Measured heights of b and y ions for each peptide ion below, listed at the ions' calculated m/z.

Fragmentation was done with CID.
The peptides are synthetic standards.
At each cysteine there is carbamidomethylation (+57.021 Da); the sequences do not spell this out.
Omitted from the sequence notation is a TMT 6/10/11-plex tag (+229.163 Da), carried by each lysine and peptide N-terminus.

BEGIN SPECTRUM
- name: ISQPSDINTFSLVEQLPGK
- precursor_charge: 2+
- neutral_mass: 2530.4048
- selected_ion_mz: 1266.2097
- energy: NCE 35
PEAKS
376.276 / 8 <y1>
430.286 / 6 <b2>
433.297 / 2 <y2>
530.350 / 100 <y3>
558.345 / 26 <b3>
643.434 / 22 <y4>
655.398 / 2 <b4>
742.430 / 4 <b5>
771.493 / 14 <y5>
857.457 / 68 <b6>
900.535 / 25 <y6>
970.541 / 18 <b7>
987.541 / 3 <y16²⁺>
999.604 / 16 <y7>
1084.584 / 11 <b8>
1095.086 / 1 <y18²⁺>
1112.688 / 9 <y8>
1185.631 / 9 <b9>
1199.720 / 21 <y9>
1332.700 / 13 <b10>
1346.788 / 11 <y10>
1419.732 / 12 <b11>
1447.836 / 8 <y11>
1532.816 / 14 <b12>
1561.879 / 18 <y12>
1631.884 / 30 <b13>
1674.963 / 41 <y13>
1760.927 / 20 <b14>
1789.990 / 4 <y14>
1877.022 / 2 <y15>
1888.985 / 20 <b15>
1974.074 / 31 <y16>
END SPECTRUM

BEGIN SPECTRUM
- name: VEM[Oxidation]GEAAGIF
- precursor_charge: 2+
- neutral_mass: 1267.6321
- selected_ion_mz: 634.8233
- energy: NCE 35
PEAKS
458.281 / 13 <b2>
478.266 / 13 <y5>
607.309 / 13 <y6>
791.381 / 7 <b5>
862.418 / 13 <b6>
933.455 / 20 <b7>
990.476 / 100 <b8>
END SPECTRUM

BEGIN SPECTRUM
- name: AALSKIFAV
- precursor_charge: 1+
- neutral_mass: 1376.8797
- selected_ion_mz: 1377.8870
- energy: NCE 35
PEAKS
485.328 / 4 <b3>
572.361 / 4 <b4>
806.534 / 5 <y5>
893.566 / 12 <y6>
929.618 / 71 <b5>
1006.650 / 7 <y7>
1042.703 / 90 <b6>
1077.687 / 15 <y8>
1189.771 / 100 <b7>
1260.808 / 100 <b8>
END SPECTRUM

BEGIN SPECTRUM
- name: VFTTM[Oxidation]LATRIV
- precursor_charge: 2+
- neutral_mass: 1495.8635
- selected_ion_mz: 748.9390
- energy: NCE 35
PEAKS
329.239 / 25 <b1>
633.858 / 100 <b9²⁺>
690.400 / 100 <b10²⁺>
1168.639 / 25 <y10>
END SPECTRUM

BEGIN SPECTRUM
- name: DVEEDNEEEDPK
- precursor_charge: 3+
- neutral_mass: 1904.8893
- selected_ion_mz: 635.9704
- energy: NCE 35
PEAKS
237.168 / 14 <y2²⁺>
294.681 / 2 <y3²⁺>
345.197 / 3 <b1>
359.203 / 7 <y4²⁺>
376.276 / 16 <y1>
423.724 / 8 <y5²⁺>
444.266 / 8 <b2>
473.328 / 100 <y2>
488.245 / 9 <y6²⁺>
545.267 / 5 <y7²⁺>
573.308 / 16 <b3>
588.355 / 39 <y3>
602.780 / 8 <y8²⁺>
667.301 / 2 <y9²⁺>
702.351 / 11 <b4>
717.398 / 53 <y4>
731.823 / 1 <y10²⁺>
781.357 / 2 <y11²⁺>
817.378 / 7 <b5>
846.441 / 5 <y5>
931.421 / 8 <b6>
1060.463 / 18 <b7>
1189.506 / 4 <b8>
1433.575 / 5 <b10>
END SPECTRUM

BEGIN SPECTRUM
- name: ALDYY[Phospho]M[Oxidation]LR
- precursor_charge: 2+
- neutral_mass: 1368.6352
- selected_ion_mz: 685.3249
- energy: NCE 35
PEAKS
288.203 / 2 <y2>
301.207 / 13 <b1>
414.291 / 14 <b2>
529.318 / 100 <b3>
678.268 / 5 <y4>
692.382 / 5 <b4>
841.331 / 62 <y5>
935.411 / 10 <b5>
956.358 / 16 <y6>
1069.442 / 9 <y7>
1082.447 / 7 <b6>
1195.531 / 9 <b7>
END SPECTRUM

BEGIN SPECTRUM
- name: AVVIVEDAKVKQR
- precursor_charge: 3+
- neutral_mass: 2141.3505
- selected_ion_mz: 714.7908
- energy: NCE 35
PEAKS
301.207 / 10 <b1>
400.276 / 13 <b2>
499.344 / 15 <b3>
558.885 / 1 <y5²⁺>
594.403 / 100 <y6²⁺>
612.428 / 16 <b4>
651.917 / 24 <y7²⁺>
660.435 / 4 <y3>
692.434 / 5 <b9²⁺>
741.968 / 3 <b10²⁺>
759.504 / 2 <y4>
765.972 / 7 <y9²⁺>
822.514 / 14 <y10²⁺>
840.539 / 8 <b6>
872.048 / 32 <y11²⁺>
920.597 / 5 <b11²⁺>
921.582 / 22 <y12²⁺>
955.566 / 46 <b7>
984.627 / 19 <b12²⁺>
1187.799 / 1 <y6>
1482.930 / 1 <b10>
END SPECTRUM

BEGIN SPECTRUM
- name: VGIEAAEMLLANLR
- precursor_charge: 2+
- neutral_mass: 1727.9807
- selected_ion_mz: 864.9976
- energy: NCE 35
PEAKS
288.203 / 2 <y2>
329.239 / 28 <b1>
386.260 / 32 <b2>
402.246 / 7 <y3>
473.283 / 15 <y4>
499.344 / 34 <b3>
515.789 / 12 <y9²⁺>
586.367 / 19 <y5>
628.387 / 69 <b4>
672.371 / 2 <y12²⁺>
699.451 / 53 <y6>
700.882 / 13 <y13²⁺>
770.461 / 31 <b6>
830.492 / 48 <y7>
899.504 / 70 <b7>
959.534 / 25 <y8>
1030.571 / 79 <y9>
1101.609 / 73 <y10>
1143.628 / 49 <b9>
1230.651 / 70 <y11>
1256.712 / 30 <b10>
1327.749 / 17 <b11>
1343.735 / 15 <y12>
1400.757 / 100 <y13>
1441.792 / 14 <b12>
1554.876 / 17 <b13>
END SPECTRUM

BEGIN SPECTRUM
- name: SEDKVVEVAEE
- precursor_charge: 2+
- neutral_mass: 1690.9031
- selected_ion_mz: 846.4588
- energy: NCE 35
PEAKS
317.202 / 1 <b1>
446.245 / 6 <b2>
447.209 / 2 <y4>
509.303 / 17 <b5²⁺>
558.837 / 36 <b6²⁺>
561.272 / 37 <b3>
566.327 / 5 <y8²⁺>
576.251 / 2 <y5>
623.358 / 100 <b7²⁺>
623.840 / 43 <y9²⁺>
672.892 / 100 <b8²⁺>
675.320 / 4 <y6>
688.361 / 6 <y10²⁺>
708.411 / 98 <b9²⁺>
772.932 / 82 <b10²⁺>
774.388 / 5 <y7>
918.530 / 3 <b4>
1017.598 / 9 <b5>
1116.667 / 10 <b6>
1131.646 / 27 <y8>
1245.709 / 7 <b7>
1246.673 / 6 <y9>
1344.777 / 4 <b8>
1375.715 / 1 <y10>
1415.815 / 2 <b9>
END SPECTRUM

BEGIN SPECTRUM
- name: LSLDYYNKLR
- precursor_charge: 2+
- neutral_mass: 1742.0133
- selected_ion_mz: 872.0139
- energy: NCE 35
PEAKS
343.254 / 11 <b1>
430.286 / 8 <b2>
461.787 / 2 <y5²⁺>
543.370 / 40 <b3>
600.832 / 3 <y7²⁺>
645.461 / 6 <y3>
657.374 / 6 <y8²⁺>
658.397 / 100 <b4>
700.890 / 6 <y9²⁺>
728.416 / 10 <b8²⁺>
759.504 / 11 <y4>
784.958 / 9 <b9²⁺>
821.461 / 6 <b5>
922.567 / 9 <y5>
984.524 / 8 <b6>
1085.630 / 90 <y6>
1098.567 / 5 <b7>
1200.657 / 17 <y7>
1313.741 / 5 <y8>
1400.774 / 17 <y9>
1455.825 / 3 <b8>
1568.909 / 9 <b9>
END SPECTRUM

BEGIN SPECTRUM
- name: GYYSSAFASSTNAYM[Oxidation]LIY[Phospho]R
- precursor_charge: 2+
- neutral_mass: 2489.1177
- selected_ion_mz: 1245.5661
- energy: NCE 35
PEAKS
418.149 / 12 <y2>
450.255 / 33 <b2>
531.233 / 18 <y3>
613.318 / 37 <b3>
620.775 / 4 <y9²⁺>
644.317 / 11 <y4>
664.291 / 3 <y10²⁺>
700.350 / 30 <b4>
707.807 / 4 <y11²⁺>
743.326 / 4 <y12²⁺>
787.382 / 35 <b5>
791.352 / 13 <y5>
816.860 / 6 <y13²⁺>
852.379 / 8 <y14²⁺>
858.419 / 55 <b6>
895.895 / 5 <y15²⁺>
939.411 / 41 <y16²⁺>
954.415 / 25 <y6>
1005.488 / 89 <b7>
1020.942 / 11 <y17²⁺>
1025.453 / 30 <y7>
1076.525 / 100 <b8>
1102.474 / 17 <y18²⁺>
1139.495 / 25 <y8>
1163.557 / 100 <b9>
1240.543 / 21 <y9>
1250.589 / 9 <b10>
1327.575 / 21 <y10>
1351.637 / 35 <b11>
1414.607 / 40 <y11>
1465.680 / 21 <b12>
1485.644 / 31 <y12>
1536.717 / 31 <b13>
1632.713 / 23 <y13>
1699.780 / 26 <b14>
1703.750 / 13 <y14>
1790.782 / 12 <y15>
1846.816 / 8 <b15>
1877.814 / 10 <y16>
1959.900 / 14 <b16>
END SPECTRUM